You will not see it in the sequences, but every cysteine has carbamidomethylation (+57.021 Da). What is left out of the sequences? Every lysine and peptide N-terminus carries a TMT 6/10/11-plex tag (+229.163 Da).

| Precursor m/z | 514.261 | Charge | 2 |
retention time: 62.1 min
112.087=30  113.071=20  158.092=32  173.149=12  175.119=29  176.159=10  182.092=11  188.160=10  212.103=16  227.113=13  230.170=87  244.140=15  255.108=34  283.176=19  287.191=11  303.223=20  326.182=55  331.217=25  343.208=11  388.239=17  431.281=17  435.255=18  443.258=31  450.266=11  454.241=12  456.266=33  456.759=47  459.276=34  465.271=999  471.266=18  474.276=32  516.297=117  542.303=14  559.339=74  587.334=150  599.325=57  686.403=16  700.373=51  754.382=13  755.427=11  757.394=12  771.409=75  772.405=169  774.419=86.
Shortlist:
#1 TGAGAVS[Phospho]R, high
PTMs: phosphorylation on S7; Formula: C36[13C]4H72N12[15N]O16P; Calculated monoisotopic mass: 1026.5062 Da; Bond coverage: 7 of 7; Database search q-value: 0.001; Source protein: Dynein regulatory complex subunit 7 (CHLRE_14g612700v5, A0A2K3CXC4); Location: 811-818; Organism: Chlamydomonas reinhardtii
Fragment assignments:
112.087	imm(R-17)
158.092	y1-17
175.119	y1
230.170	cleaved tag
244.140	y2-98
303.223	a1
331.217	b1
343.208	y3-98
388.239	b2
431.281	a3
459.276	b3
465.271	p-98(2+)
471.266	y5-98
516.297	b4
542.303	y6-98
559.339	a5
587.334	b5
599.325	y7-98
686.403	b6
755.427	b7-98

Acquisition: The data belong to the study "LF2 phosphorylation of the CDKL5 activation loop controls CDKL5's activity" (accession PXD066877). Source organism: Chlamydomonas reinhardtii. Proteolysis was carried out with trypsin. These are HCD spectra.